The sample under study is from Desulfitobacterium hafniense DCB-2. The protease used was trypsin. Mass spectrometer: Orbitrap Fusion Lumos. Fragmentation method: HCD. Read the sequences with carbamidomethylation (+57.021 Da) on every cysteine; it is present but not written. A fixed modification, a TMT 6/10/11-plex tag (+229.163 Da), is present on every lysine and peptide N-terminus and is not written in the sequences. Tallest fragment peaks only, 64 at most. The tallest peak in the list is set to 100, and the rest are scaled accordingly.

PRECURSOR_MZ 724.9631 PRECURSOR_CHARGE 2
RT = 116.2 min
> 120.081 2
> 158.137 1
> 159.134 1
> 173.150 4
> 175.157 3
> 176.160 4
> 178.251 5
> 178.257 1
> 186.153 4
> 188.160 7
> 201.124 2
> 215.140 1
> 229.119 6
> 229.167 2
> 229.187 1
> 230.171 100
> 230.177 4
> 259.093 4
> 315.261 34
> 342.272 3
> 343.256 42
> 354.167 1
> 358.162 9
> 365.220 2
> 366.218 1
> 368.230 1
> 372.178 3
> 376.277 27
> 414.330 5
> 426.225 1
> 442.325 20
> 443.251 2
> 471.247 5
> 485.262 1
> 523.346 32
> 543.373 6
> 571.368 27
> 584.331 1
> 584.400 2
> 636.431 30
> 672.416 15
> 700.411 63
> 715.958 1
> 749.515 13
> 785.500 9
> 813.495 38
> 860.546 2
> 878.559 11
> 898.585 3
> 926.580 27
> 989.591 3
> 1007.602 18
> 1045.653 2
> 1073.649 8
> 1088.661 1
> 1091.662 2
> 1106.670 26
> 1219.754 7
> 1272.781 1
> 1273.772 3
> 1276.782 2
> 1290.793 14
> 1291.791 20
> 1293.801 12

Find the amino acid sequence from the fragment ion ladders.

The neutral mass calculated from the precursor m/z 724.9631 and charge 2+ is 1447.912 Da.

Start at 19.018 (water plus a proton) and follow the y series from the C-terminus:
y1 376.277: +357.259 = K(+229.16)
y2 523.346: +147.069 = F
y3 636.431: +113.085 = L/I
y4 749.515: +113.084 = L/I
y5 878.559: +129.044 = E
y6 1007.602: +129.043 = E
y7 1106.670: +99.068 = V
Between the last y ion and the whole peptide (MH+): 342.25 = L/I with the terminal +229.16

b series (read from the N-terminus; start 1.007, a proton):
b1 343.256: +342.249 = L/I with the terminal +229.16
b2 442.325: +99.069 = V
b3 571.368: +129.043 = E
b4 700.411: +129.043 = E
b5 813.495: +113.084 = L/I
b6 926.580: +113.085 = L/I
b7 1073.649: +147.069 = F
From the last b ion to the whole peptide (MH+ - H2O): 357.26 = K(+229.16)

The matched peptide reads IVEEILFK and has a calculated mass of 1447.906 Da. Telling L from I takes more than these masses.

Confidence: 99%
Fragment ions:
120.081 F immonium
201.124 VE-CO internal
229.119 VE internal
230.171 whole tag
259.093 EE internal
315.261 a1
343.256 b1
354.167 EEI-H2O internal
358.162 VEE internal
372.178 EEI internal
376.277 y1
414.330 a2
442.325 b2
471.247 VEEI internal
485.262 EEIL internal
523.346 y2
543.373 a3
571.368 b3
636.431 y3
672.416 a4
700.411 b4
715.958 p-H2O^2
749.515 y4
785.500 a5
813.495 b5
860.546 y5-H2O
878.559 y5
898.585 a6
926.580 b6
989.591 y6-H2O
1007.602 y6
1045.653 a7
1073.649 b7
1088.661 y7-H2O
1106.670 y7